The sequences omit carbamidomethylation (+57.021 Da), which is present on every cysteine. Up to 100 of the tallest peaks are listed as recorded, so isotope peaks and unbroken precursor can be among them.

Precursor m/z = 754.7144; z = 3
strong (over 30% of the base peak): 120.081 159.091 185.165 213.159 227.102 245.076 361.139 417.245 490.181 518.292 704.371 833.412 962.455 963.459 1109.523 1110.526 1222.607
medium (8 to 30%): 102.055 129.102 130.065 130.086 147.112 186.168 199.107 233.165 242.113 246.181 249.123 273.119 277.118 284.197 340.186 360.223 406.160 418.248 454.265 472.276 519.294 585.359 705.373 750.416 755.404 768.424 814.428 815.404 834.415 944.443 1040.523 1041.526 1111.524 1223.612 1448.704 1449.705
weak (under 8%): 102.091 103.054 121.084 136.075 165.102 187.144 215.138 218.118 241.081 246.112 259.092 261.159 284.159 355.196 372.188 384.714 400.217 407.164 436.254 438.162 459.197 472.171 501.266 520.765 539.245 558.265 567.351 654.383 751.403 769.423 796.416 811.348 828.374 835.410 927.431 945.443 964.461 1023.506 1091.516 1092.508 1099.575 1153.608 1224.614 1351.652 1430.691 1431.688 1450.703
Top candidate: IVASTLS[Formyl]NPELFEEWTGNVK
Conf.: 0.75
Assigned peaks:
120.081 imm F
185.165 a2
1109.523 y9
704.371 y6
833.412 y7
962.455 y8
518.292 y5
213.159 b2
417.245 y4
1110.526 y9 isotope
1222.607 y10
227.102 int. PE
159.091 imm W
963.459 y8 isotope
277.118 int. FE
102.055 imm E
1040.523 b10
834.415 y7 isotope
705.373 y6 isotope
1223.612 y10 isotope
147.112 y1
1448.704 y12
340.186 int. PEL
249.123 int. FE-CO
1449.705 y12 isotope
814.428 b8
944.443 y8-H2O
815.404 y7-H2O
360.223 y3
519.294 y5 isotope
284.197 b3
199.107 int. PE-CO
129.102 y1-H2O
1041.526 b10 isotope
246.181 y2
233.165 int. LF-CO
454.265 b5-H2O
472.276 b5
273.119 int. TGN
130.086 y1-NH3
1111.524 y9 2nd isotope
585.359 b6
418.248 y4 isotope
186.168 a2 isotope
406.160 int. FEE
1153.608 b11
1023.506 b10-NH3
945.443 y8-H2O isotope
261.159 int. LF
1224.614 y10 2nd isotope
1351.652 y11
259.092 int. EE
964.461 y8 2nd isotope
567.351 b6-H2O
121.084 imm F isotope
1450.703 y12 2nd isotope
1430.691 y12-H2O
215.138 int. TL
796.416 b8-H2O
372.188 int. TGNV
1091.516 y9-H2O
459.197 int. WTGN
501.266 y5-NH3
400.217 y4-NH3
241.081 int. EE-H2O
407.164 int. FEE isotope
187.144 int. TL-CO
1431.688 y12-H2O isotope

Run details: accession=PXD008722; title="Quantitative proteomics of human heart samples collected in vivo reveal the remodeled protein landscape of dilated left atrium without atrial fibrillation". This sample is of Homo sapiens origin. Proteins were digested with trypsin. Instrument: Q Exactive (fragmentation by HCD).